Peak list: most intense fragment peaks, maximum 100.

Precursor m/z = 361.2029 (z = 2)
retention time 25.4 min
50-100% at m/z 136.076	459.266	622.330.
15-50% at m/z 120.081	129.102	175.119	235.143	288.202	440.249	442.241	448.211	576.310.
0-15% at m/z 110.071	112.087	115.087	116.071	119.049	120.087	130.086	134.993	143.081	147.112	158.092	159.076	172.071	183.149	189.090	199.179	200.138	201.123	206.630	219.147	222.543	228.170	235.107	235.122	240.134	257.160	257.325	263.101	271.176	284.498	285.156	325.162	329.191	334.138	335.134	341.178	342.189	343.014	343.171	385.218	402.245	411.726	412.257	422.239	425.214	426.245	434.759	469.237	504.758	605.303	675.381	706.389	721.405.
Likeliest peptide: VYGNIR
Match confidence: confident, 99%
Alternative assignments: none
Modified residues: none | Chemical formula: C32H52N10O9 | Theoretical neutral mass: 720.3919 Da | Precursor error: -0.9 ppm | Matched intensity: 62% | Protein's organism: Homo sapiens | Neutral mass: 720.391 Da
What each peak is: 112.087 imm R-NH3; 136.076 imm Y; 158.092 y1-NH3+; 172.071 int. GN; 175.119 y1+; 235.143 a2+; 271.176 y2-NH3+; 285.156 int. GNI; 288.202 y2+; 335.134 int. YGN; 385.218 y3-NH3+; 402.245 y3+; 442.241 y4-NH3+; 459.266 y4+; 605.303 y5-NH3+; 622.330 y5+

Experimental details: Organism(s): Homo sapiens. Protein digestion was performed with trypsin. The fragmentation method was HCD.